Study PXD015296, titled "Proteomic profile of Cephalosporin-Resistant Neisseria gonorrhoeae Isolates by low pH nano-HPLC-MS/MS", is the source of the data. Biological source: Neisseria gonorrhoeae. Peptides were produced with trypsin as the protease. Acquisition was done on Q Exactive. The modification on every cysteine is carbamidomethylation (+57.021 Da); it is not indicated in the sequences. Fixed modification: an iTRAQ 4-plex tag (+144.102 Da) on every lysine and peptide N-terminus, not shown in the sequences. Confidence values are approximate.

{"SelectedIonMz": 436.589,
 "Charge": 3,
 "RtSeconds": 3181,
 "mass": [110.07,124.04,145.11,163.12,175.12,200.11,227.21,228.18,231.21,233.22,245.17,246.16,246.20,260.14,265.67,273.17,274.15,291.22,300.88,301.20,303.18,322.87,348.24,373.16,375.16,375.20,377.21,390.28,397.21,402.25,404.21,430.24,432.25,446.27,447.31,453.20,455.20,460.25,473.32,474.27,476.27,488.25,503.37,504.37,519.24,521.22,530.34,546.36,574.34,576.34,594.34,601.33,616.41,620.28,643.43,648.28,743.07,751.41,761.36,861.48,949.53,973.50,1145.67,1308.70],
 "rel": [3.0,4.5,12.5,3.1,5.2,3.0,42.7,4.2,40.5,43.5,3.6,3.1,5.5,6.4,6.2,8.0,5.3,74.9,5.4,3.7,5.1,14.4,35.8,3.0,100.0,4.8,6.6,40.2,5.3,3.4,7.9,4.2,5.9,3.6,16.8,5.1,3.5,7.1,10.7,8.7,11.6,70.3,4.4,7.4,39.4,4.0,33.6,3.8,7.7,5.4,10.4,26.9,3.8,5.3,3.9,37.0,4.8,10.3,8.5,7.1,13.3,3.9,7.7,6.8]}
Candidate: DDIIIGM[Oxidation]VK (secure)
Bond coverage: 7 of 8; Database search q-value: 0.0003; Protein match: Adenylate kinase (adk, P49979); Location: 61-69; Organism: Neisseria gonorrhoeae
Assigned peaks: 375.16 b2, 291.22 y1, 488.25 b3, 390.28 y2, 530.34 y4-CH4SO, 601.33 b4, 145.11 whole tag, 473.32 y3-CH4SO, 594.34 y4, 460.25 a3, 260.14 b1, 643.43 y5-CH4SO, 402.25 y6-NH3++